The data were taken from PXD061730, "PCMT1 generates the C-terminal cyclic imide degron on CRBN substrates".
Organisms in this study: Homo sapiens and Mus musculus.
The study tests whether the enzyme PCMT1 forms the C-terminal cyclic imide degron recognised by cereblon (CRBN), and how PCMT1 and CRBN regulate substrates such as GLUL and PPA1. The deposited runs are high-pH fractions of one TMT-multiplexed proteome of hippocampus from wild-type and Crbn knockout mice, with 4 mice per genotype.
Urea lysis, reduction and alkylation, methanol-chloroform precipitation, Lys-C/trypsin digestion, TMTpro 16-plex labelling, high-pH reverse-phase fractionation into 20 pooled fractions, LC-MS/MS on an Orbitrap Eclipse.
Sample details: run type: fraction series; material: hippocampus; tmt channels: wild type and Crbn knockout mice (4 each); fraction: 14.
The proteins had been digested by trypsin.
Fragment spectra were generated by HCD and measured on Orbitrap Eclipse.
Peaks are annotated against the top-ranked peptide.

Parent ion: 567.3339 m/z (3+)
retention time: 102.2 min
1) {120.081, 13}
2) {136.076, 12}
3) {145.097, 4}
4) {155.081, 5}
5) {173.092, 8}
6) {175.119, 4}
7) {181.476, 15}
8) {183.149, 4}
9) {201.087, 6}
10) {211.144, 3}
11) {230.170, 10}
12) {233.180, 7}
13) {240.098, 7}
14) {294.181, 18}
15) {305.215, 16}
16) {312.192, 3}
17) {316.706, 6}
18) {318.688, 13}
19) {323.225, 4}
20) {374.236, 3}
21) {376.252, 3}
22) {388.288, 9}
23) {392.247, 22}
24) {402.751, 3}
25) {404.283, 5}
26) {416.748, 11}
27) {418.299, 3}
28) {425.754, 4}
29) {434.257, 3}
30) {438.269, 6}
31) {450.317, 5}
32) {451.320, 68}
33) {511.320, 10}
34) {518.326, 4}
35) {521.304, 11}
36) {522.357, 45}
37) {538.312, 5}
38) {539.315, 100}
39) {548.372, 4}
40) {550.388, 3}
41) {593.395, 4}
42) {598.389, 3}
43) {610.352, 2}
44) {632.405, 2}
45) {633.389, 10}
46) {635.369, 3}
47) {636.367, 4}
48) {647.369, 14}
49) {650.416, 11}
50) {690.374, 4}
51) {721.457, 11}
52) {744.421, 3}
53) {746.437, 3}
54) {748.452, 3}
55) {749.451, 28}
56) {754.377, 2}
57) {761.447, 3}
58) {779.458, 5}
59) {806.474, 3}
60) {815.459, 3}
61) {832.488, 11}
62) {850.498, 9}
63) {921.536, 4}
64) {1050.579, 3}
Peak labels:
ion	m/z
b2	539.315
y1	451.320
y2	522.357
b4	749.451
b1	392.247
int(PLT-H2O)	294.181
tag ion	305.215
Imm-F	120.081
b2-H2O	521.304
b5-H2O	832.488
y5-H2O^2+	416.748
a4	721.457
y3	650.416
y3-NH3	633.389
a2	511.320
b5	850.498
int(TA)	173.092
int(AE)	201.087
y4	779.458
int(TA-H2O)	155.081
b3	636.367
int(TA-CO)	145.097
y5^2+	425.754
int(PL-CO)	183.149
b6	921.536
b7	1050.579
int(PL)	211.144
y4-H2O	761.447
int(PLT)	312.192
y3-H2O	632.405
Peptide: (tmtpro)-SFPLTAEQAK(tmtpro), almost certain
Molecular formula: C65[13C]14H128N14[15N]4O22
Precursor mass error: -0.2 ppm
Share of listed intensity explained: 72%
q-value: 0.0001
Protein match: Cadherin-2 (Cdh2, P15116)
Protein positions: 92-101